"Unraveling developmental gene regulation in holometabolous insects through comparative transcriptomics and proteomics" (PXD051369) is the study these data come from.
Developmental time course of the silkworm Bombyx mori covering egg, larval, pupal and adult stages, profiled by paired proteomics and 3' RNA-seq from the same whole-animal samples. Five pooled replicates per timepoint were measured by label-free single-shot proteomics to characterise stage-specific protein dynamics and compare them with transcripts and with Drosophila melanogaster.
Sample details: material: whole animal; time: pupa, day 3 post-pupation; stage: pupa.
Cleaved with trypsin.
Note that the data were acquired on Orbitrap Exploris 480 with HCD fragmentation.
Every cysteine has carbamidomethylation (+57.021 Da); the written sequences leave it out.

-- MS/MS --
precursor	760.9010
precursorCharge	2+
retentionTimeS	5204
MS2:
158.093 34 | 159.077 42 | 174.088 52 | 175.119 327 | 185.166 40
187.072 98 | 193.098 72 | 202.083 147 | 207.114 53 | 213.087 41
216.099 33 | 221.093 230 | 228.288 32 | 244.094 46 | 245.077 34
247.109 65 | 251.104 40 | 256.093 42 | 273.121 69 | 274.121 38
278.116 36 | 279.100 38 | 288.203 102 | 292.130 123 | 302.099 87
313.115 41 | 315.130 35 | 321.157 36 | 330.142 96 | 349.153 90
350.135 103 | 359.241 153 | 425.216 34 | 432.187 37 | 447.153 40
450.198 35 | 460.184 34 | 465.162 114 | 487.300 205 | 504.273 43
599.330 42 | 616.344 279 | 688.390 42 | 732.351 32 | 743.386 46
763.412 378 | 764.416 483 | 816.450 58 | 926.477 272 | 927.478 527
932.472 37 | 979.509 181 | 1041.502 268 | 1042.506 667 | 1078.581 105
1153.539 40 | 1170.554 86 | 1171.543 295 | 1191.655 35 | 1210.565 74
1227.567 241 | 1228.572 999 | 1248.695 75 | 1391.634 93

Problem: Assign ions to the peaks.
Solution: y4 (504.273), y6 (688.390), y7 (816.450), y8 (979.509), y9 (1078.581), y11 (1248.695), b2 (202.083), b3 (273.121), b4 (330.142), b3-NH3 (256.093), b4-NH3 (313.115), b5-H2O (425.216), a2 (174.088)

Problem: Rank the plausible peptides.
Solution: NSAGLVYQALEVEK
Assignment confidence: 0.99
Other candidates: nothing close
Probable co-eluting peptide: GAYGEDYFEQALR, charge 2, m/z 759.85; its peaks: y1 (175.119), y2 (288.203), b3 (292.130), b4 (349.153), y3 (359.241), y4 (487.300), y5 (616.344), y6 (763.412), y7 (926.477), y8 (1041.502), y9 (1170.554), y10 (1227.567)